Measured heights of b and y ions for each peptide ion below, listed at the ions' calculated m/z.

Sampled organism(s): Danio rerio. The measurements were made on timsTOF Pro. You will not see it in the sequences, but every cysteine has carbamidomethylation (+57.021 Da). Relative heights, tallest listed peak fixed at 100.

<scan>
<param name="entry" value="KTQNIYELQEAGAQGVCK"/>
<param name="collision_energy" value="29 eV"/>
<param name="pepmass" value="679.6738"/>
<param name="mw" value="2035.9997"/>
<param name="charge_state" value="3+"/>
<mz_values>307.1435 358.2085 360.1789 374.7030 395.6974 406.2119 439.2243 460.2188 463.2333 472.2514 495.7664 524.2480 559.7957 580.7900 585.3355 591.2919 624.3170 645.3113 659.8355 662.3290 688.3463 719.3505 723.8648 726.8430 748.3988 787.8941 790.3876 816.4048 865.9390 877.4414 919.4302 945.9543 990.5255 1047.4888 1118.5841 1247.6266</mz_values>
<intensity_values>17 18 39 14 49 24 45 44 52 54 24 22 33 13 65 36 32 28 16 18 13 100 20 23 22 24 65 30 15 56 57 15 18 22 8 13</intensity_values>
<annotation>"y(2)" "b(3)" "y(7) 2+" "b(6) 2+" "y(8) 2+" "y(3)" "b(7) 2+" "y(9) 2+" "y(4)" "b(4)" "b(8) 2+" "y(10) 2+" "b(9) 2+" "y(11) 2+" "b(5)" "y(5)" "b(10) 2+" "y(12) 2+" "b(11) 2+" "y(6)" "b(12) 2+" "y(7)" "b(13) 2+" "y(13) 2+" "b(6)" "b(14) 2+" "y(8)" "b(15) 2+" "b(16) 2+" "b(7)" "y(9)" "b(17) 2+" "b(8)" "y(10)" "b(9)" "b(10)"</annotation>
</scan>

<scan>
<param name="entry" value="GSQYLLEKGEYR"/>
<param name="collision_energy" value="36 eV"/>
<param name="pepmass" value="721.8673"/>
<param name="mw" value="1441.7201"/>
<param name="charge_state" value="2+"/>
<mz_values>273.1194 338.1823 436.1827 467.2249 524.2463 549.2667 652.3413 662.3508 781.3839 791.3934 894.4680 1007.5520 1105.5524 1170.6154</mz_values>
<intensity_values>34 56 22 16 46 47 63 17 70 33 100 43 13 24</intensity_values>
<annotation>"b(3)" "y(2)" "b(4)" "y(3)" "y(4)" "b(5)" "y(5)" "b(6)" "y(6)" "b(7)" "y(7)" "y(8)" "b(10)" "y(9)"</annotation>
</scan>

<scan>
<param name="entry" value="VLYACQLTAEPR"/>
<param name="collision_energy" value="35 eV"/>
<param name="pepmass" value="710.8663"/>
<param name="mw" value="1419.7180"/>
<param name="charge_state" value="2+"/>
<mz_values>213.1598 272.1717 376.2231 401.2143 447.2602 472.2514 573.2991 607.2908 686.3832 735.3494 814.4418 848.4335 949.4811 974.4724 1045.5095 1149.5609 1208.5729</mz_values>
<intensity_values>68 91 96 69 68 54 65 100 78 94 76 54 15 16 84 16 53</intensity_values>
<annotation>"b(2)" "y(2)" "b(3)" "y(3)" "b(4)" "y(4)" "y(5)" "b(5)" "y(6)" "b(6)" "y(7)" "b(7)" "b(8)" "y(8)" "y(9)" "b(10)" "y(10)"</annotation>
</scan>

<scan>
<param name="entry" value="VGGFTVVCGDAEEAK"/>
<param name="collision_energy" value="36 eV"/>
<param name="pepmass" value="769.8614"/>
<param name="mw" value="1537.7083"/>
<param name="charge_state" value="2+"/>
<mz_values>214.1186 347.1925 361.1870 462.2347 476.2351 547.2722 561.3031 660.3715 662.2991 719.3206 820.4022 877.4236 879.3513 978.4197 1077.4882 1178.5358 1321.5729 1382.6256</mz_values>
<intensity_values>76 84 39 29 90 94 19 100 42 68 37 92 71 15 60 15 74 15</intensity_values>
<annotation>"b(3)" "y(3)" "b(4)" "b(5)" "y(4)" "y(5)" "b(6)" "b(7)" "y(6)" "y(7)" "b(8)" "b(9)" "y(8)" "y(9)" "y(10)" "y(11)" "b(13)" "y(13)"</annotation>
</scan>

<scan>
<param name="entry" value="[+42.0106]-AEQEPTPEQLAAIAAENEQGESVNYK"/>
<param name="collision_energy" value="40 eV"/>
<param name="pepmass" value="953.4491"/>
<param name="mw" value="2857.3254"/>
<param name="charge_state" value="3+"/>
<mz_values>243.0975 310.1761 371.1561 424.2191 500.1987 523.2875 527.2460 584.2675 597.2515 610.3195 648.7888 698.2991 719.8259 739.3621 776.3679 796.3835 924.3945 924.4421 1053.4847 1081.0240 1131.5479 1167.5277 1180.0742 1236.5742 1244.5956 1296.5702 1308.6249 1367.6074 1438.6445 1551.7285</mz_values>
<intensity_values>49 25 59 100 89 26 50 35 17 45 44 29 27 15 33 25 7 13 19 21 25 17 32 7 38 7 33 14 27 17</intensity_values>
<annotation>"b(2)" "y(2)" "b(3)" "y(3)" "b(4)" "y(4)" "y(9) 2+" "y(10) 2+" "b(5)" "y(5)" "y(11) 2+" "b(6)" "y(13) 2+" "y(6)" "y(14) 2+" "y(7)" "b(8)" "y(8)" "y(9)" "y(20) 2+" "y(21) 2+" "y(10)" "y(22) 2+" "b(11)" "y(23) 2+" "y(11)" "y(24) 2+" "y(12)" "y(13)" "y(14)"</annotation>
</scan>

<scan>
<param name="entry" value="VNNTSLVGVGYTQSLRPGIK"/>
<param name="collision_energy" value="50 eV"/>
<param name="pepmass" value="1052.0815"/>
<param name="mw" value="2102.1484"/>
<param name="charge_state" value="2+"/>
<mz_values>214.1186 328.1615 414.2711 429.2092 516.2413 570.3722 629.3253 683.4563 728.3937 770.4883 785.4152 884.4836 898.5469 999.5945 1162.6578 1219.6793 1375.7693</mz_values>
<intensity_values>60 26 100 34 90 30 73 56 62 45 30 44 11 27 11 27 48</intensity_values>
<annotation>"b(2)" "b(3)" "y(4)" "b(4)" "b(5)" "y(5)" "b(6)" "y(6)" "b(7)" "y(7)" "b(8)" "b(9)" "y(8)" "y(9)" "y(10)" "y(11)" "y(13)"</annotation>
</scan>

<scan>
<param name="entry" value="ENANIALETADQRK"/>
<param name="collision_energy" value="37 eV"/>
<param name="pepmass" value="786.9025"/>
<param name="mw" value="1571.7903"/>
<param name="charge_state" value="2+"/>
<mz_values>303.2139 315.1299 429.1729 431.2725 542.2569 546.2994 613.2940 617.3365 718.3842 726.3781 847.4268 960.5109 1031.5480 1144.6321</mz_values>
<intensity_values>28 100 49 43 72 38 20 19 35 24 28 34 8 7</intensity_values>
<annotation>"y(2)" "b(3)" "b(4)" "y(3)" "b(5)" "y(4)" "b(6)" "y(5)" "y(6)" "b(7)" "y(7)" "y(8)" "y(9)" "y(10)"</annotation>
</scan>

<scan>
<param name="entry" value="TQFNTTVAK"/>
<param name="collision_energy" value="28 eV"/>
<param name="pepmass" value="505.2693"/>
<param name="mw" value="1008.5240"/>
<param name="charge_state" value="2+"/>
<mz_values>218.1499 230.1135 317.2183 377.1819 418.2660 491.2249 519.3137 633.3566 780.4250 792.3887 908.4836</mz_values>
<intensity_values>69 73 62 13 32 15 51 100 13 17 34</intensity_values>
<annotation>"y(2)" "b(2)" "y(3)" "b(3)" "y(4)" "b(4)" "y(5)" "y(6)" "y(7)" "b(7)" "y(8)"</annotation>
</scan>